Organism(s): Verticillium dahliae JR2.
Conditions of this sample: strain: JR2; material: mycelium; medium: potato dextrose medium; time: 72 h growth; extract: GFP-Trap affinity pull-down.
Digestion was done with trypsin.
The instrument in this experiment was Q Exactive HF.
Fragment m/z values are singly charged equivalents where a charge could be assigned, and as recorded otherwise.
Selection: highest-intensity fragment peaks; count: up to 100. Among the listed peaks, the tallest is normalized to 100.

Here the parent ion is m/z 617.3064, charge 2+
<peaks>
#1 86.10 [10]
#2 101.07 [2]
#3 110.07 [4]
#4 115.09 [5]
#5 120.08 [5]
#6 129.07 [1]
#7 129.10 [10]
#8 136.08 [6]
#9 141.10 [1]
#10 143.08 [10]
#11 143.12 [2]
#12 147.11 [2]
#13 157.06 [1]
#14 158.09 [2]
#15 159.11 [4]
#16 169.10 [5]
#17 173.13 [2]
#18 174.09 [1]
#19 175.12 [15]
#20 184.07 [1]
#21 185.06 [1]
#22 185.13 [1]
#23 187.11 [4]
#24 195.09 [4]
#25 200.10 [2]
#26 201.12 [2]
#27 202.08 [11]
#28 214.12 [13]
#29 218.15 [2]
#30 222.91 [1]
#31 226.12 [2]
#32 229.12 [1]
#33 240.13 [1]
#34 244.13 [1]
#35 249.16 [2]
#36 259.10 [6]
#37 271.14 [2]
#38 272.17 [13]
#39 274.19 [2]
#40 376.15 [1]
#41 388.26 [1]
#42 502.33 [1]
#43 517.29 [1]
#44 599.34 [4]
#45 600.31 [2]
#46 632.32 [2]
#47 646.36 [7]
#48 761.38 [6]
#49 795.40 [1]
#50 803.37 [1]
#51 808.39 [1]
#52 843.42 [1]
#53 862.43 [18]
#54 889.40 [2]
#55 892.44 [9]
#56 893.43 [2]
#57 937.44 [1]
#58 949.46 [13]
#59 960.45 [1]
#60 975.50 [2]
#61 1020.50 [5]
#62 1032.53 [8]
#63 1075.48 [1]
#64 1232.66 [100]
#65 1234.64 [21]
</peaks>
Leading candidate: AAAAGPYDEGIAK [99%]
Modifications: none
Calculated monoisotopic mass: 1232.6037 Da
Mass error: -4.4 ppm
Residues the ladder does not order: G10-I11
Annotation: imm(L/I) at 86.10, a2 at 115.09, y1-H2O at 129.10, imm(Y) at 136.08, b2 at 143.08, y1 at 147.11, internal-AAG at 200.10, y2-NH3 at 201.12, b3 at 214.12, y2 at 218.15, internal-AGP at 226.12, internal-AAAG at 271.14, y4 at 388.26, y5 at 517.29, y6 at 632.32, y7 at 795.40, y8 at 892.44, y9 at 949.46, y10 at 1020.50
Probable second peptide in the scan: NSGLTDTQLER/2 at m/z 617.31, with y1 at 175.12, b2 at 202.08, b3 at 259.10, y5 at 646.36, y6 at 761.38, y7 at 862.43, y9 at 1032.53